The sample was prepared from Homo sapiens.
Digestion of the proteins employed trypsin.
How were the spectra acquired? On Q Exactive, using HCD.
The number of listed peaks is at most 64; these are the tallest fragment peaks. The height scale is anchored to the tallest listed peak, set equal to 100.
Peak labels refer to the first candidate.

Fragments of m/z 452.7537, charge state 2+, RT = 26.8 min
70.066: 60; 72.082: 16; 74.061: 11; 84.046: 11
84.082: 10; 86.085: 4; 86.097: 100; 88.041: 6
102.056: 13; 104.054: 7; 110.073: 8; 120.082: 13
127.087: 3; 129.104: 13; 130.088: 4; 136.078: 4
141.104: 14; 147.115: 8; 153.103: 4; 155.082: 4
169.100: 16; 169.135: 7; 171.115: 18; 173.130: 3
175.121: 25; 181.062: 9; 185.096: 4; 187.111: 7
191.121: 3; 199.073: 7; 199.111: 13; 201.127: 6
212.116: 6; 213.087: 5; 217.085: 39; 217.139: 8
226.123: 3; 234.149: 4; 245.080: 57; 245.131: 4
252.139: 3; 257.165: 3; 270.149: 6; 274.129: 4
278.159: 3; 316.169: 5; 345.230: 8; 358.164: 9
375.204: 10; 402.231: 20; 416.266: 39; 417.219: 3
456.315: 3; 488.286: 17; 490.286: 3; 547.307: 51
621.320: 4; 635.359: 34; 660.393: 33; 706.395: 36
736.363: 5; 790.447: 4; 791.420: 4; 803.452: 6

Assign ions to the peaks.
| m/z | ion |
|---|---|
| 70.066 | P immonium |
| 74.061 | a1 |
| 84.046 | E-H2O immonium |
| 86.097 | L/I immonium |
| 102.056 | E immonium |
| 120.082 | F immonium |
| 141.104 | internal PA-CO |
| 169.100 | internal PA |
| 171.115 | a2 |
| 175.121 | y1 |
| 199.111 | b2 |
| 252.139 | b3-H2O |
| 270.149 | b3 |
| 316.169 | internal PAF |
| 375.204 | y3 |
| 402.231 | y7^2 |
| 417.219 | b4 |
| 488.286 | y4 |
| 635.359 | y5 |
| 706.395 | y6 |
| 803.452 | y7 |

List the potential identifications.
TPAFLAER (very strong)

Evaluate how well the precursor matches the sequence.
The expected m/z is 452.7480, making the error +12.6 ppm.

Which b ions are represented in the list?
b2, b3 and b4.

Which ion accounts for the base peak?
Peak m/z 86.097 -> L/I immonium: the immonium ion of leucine or isoleucine.